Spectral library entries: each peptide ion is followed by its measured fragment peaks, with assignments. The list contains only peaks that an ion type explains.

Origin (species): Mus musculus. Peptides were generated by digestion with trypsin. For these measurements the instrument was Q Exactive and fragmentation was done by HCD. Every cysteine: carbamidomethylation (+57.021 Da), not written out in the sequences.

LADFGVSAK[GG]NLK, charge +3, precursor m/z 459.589
120.081 (100) imm F;
129.102 (68) y1-H2O;
130.086 (10) y1-NH3;
147.112 (44) y1;
157.134 (43) a2;
185.129 (20) b2;
260.197 (22) y2;
300.157 (10) b3;
320.123 (30) int DFG;
356.228 (11) y3-H2O;
387.723 (8) y6++;
391.159 (11) int ADFG;
437.255 (7) y7++;
470.273 (48) int K[GG]NL;
539.305 (7) y9++;
616.376 (22) y4;
687.417 (11) y5;
774.444 (82) y6;
873.510 (11) y7;
930.535 (38) y8
Est. probability: 0.99

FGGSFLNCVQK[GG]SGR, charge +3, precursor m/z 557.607
120.081 (100) imm F;
133.043 (6) imm C(cam);
175.119 (4) y1;
177.102 (10) a2;
202.082 (2) int GGS;
205.097 (14) b2;
207.113 (3) int SF-CO;
228.135 (3) int LN;
232.141 (6) y2;
233.165 (4) int FL-CO;
235.108 (2) int SF;
261.159 (2) int FL;
262.118 (4) b3;
274.118 (6) int GSF-H2O;
275.082 (2) int NC;
292.130 (2) int GSF;
319.172 (16) y3;
321.155 (4) a4;
331.140 (6) b4-H2O;
336.676 (2) y5-NH3++;
349.150 (4) b4;
388.167 (3) int LNC;
462.237 (1) int SFLN;
468.226 (2) a5;
474.740 (3) y7++;
478.209 (2) b5-H2O;
496.223 (2) b5;
531.760 (4) y8++;
561.309 (16) y4;
588.303 (3) y9++;
653.327 (1) y10-NH3++;
671.362 (3) y5-H2O;
672.337 (4) y5-NH3;
689.368 (31) y5;
705.354 (2) y11++;
725.349 (1) y12-NH3++;
762.367 (4) y13++;
788.436 (13) y6;
948.467 (15) y7;
1045.479 (4) y8-NH3;
1062.510 (20) y8;
1175.591 (4) y9
Est. probability: 0.99